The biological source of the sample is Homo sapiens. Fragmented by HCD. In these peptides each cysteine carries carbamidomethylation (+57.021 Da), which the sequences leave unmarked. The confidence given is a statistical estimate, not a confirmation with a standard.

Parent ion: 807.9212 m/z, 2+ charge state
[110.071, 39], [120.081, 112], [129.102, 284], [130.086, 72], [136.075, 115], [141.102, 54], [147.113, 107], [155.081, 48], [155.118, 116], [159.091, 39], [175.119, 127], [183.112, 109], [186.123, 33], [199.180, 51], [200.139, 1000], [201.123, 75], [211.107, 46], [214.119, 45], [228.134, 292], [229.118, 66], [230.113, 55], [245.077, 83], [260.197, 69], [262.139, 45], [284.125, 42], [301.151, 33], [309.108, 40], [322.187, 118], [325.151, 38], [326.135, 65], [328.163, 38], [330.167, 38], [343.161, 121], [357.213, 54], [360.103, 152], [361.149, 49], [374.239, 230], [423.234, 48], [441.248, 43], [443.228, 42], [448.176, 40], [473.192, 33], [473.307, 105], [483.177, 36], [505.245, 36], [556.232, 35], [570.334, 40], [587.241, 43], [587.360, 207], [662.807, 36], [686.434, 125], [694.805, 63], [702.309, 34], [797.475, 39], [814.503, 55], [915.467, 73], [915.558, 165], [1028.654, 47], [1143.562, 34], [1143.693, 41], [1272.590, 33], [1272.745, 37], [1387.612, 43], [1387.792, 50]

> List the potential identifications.
NIDEDLTQVNVNLK, confident, 99%

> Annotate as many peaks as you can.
{"y1": 147.113, "y2": 260.197, "y3": 374.239, "y4": 473.307, "b2": 228.134, "b3": 343.161, "y1-H2O": 129.102, "y1-NH3": 130.086, "y3-NH3": 357.213, "b2-NH3": 211.107, "b3-H2O": 325.151, "b3-NH3": 326.135, "a2": 200.139, "int VN-CO": 186.123, "int ID-CO": 201.123, "int VN": 214.119, "int ID": 229.118, "int TQ": 230.113, "int DE": 245.077, "int NVN": 328.163, "int DLT": 330.167, "int DED": 360.103, "int QVNV": 441.248}

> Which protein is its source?
Receptor-type tyrosine-protein phosphatase zeta (PTPRZ1, P23471), residues 65 to 78.